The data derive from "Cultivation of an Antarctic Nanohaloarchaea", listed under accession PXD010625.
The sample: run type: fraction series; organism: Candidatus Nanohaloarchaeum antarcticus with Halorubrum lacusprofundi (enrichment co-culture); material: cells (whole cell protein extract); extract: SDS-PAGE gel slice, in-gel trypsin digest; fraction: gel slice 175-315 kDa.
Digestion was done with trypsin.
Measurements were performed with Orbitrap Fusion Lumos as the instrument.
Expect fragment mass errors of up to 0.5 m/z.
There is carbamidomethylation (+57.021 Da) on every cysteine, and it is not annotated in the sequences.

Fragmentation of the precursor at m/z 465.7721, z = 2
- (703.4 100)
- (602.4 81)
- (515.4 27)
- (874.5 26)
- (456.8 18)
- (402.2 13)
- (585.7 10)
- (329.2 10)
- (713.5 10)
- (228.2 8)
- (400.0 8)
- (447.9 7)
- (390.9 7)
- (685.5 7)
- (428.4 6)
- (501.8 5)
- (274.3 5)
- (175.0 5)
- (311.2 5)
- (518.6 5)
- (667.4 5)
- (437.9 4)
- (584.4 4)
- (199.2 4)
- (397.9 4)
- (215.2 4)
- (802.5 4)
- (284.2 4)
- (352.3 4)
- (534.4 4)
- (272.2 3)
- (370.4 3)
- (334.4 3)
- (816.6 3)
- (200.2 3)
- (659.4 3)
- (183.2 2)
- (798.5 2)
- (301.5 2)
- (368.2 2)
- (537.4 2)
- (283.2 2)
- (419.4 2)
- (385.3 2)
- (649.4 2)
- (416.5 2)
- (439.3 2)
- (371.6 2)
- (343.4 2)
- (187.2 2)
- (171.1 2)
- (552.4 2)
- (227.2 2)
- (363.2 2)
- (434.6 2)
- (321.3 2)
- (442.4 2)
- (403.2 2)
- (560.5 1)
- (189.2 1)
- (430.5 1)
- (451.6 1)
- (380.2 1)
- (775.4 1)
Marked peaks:
175.0,y1 +R
274.3,y2 +V
402.2,y3 +Q
515.4,y4 +L
602.4,y5 +S
703.4,y6 +T
352.3,y6++
816.6,y7 +L
228.2,b3 +GGL
329.2,b4 +T
385.3,y3-NH3
584.4,y5-H2O
685.5,y6-H2O
798.5,y7-H2O
311.2,b4-H2O
456.8,prec-H2O++
403.2,y3 isotope
Best candidate: GGLTSLQVR
How sure: 0.99
Error: +0.2 ppm
Share of listed intensity explained: 63%
Cleavages seen: 7 of 8
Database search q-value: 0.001
Neutral mass: 929.530 Da